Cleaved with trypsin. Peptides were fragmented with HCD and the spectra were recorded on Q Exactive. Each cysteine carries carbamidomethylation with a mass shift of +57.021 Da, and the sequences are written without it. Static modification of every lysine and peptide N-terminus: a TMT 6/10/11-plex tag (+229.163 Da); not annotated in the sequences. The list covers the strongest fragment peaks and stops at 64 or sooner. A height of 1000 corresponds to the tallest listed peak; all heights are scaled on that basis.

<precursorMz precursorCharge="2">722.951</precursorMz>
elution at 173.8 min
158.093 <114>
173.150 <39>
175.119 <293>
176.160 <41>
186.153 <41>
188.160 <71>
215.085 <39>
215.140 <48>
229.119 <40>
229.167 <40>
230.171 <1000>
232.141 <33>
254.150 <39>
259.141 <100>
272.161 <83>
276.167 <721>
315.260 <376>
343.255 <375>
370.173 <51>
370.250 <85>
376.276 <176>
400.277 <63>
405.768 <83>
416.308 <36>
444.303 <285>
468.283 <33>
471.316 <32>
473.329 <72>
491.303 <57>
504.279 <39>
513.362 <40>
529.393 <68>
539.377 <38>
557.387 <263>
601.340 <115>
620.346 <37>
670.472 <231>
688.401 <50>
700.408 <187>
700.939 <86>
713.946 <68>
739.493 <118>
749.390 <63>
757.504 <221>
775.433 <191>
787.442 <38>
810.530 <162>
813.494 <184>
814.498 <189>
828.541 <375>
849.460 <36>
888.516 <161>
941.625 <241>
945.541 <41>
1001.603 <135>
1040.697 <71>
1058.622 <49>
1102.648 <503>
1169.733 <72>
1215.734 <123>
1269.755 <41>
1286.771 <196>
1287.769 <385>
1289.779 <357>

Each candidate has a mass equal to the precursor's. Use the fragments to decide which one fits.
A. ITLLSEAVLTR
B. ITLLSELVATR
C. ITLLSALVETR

ITLLSALVETR, choice C.

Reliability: 0.99
Assigned peaks: [(158.09, "y1-NH3"), (175.12, "y1"), (215.14, "int(TL)"), (229.12, "int(VE)"), (230.17, "tag ion"), (254.15, "int(LSA-H2O)"), (259.14, "y2-NH3"), (272.16, "int(LSA)"), (276.17, "y2"), (315.26, "a1"), (343.26, "b1"), (416.31, "a2"), (444.30, "b2"), (504.28, "y4"), (529.39, "a3"), (539.38, "b3-H2O"), (557.39, "b3"), (670.47, "b4"), (688.40, "y6"), (713.95, "parent-H2O 2+"), (739.49, "b5-H2O"), (757.50, "b5"), (775.43, "y7"), (810.53, "b6-H2O"), (828.54, "b6"), (888.52, "y8"), (941.63, "b7"), (1001.60, "y9"), (1040.70, "b8"), (1102.65, "y10"), (1169.73, "b9")]